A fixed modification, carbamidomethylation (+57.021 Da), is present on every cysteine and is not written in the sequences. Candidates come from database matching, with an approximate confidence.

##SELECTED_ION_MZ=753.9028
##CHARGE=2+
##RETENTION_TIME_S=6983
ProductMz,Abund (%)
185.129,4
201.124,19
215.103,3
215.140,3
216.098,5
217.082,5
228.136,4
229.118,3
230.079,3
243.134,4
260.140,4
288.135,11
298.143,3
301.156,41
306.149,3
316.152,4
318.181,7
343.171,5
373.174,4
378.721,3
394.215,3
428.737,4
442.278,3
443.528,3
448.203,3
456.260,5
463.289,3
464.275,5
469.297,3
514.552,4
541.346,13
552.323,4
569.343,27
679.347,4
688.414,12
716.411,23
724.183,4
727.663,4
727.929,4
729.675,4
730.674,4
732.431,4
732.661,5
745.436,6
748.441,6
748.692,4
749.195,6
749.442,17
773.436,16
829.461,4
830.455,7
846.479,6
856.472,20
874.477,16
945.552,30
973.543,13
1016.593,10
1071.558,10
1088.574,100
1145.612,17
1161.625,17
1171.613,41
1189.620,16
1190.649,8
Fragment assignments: y2 = 318.181, b3 = 343.171, b4 = 456.260, b5 = 569.343, b6 = 716.411, b7 = 773.436, b8 = 874.477, b9 = 973.543, b10 = 1088.574, b11 = 1189.620, b5-NH3 = 552.323, b8-H2O = 856.472, b8-H2O++ = 428.737, b10-NH3 = 1071.558, b11-H2O = 1171.613, b12-H2O++ = 679.347, a5 = 541.346, a6 = 688.414, a7 = 745.436, a8 = 846.479, a9 = 945.552, a11 = 1161.625, TV internal = 201.124, VD internal = 215.103, EL-CO internal = 215.140, DT internal = 217.082, EL internal = 243.134, TW-CO internal = 260.140, TW internal = 288.135, TVD internal = 316.152, GTVD internal = 373.174
Best match: RGELLFGTVDTWL [secure]
Mods: none
Molecular formula: C70H107N17O20
Precursor mass error: +2.1 ppm
Matched intensity: 69%
Cleavages seen: 9 of 12
Measured neutral mass: 1505.791 Da
Cleavage: one end was not made by the enzyme

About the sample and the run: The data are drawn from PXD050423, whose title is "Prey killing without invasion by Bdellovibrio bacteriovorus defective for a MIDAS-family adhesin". Sample conditions: organism: Escherichia coli prey with Bdellovibrio bacteriovorus predator; strain: B. bacteriovorus HD100 Δbd0875 on E. coli S17-1; material: empty bdelloplasts enriched by Percoll gradient; genotype: predator deletion of bd0875 (MIDAS adhesin). Proteins were proteolysed with trypsin. The instrument in this experiment was Q Exactive; ions were fragmented by HCD.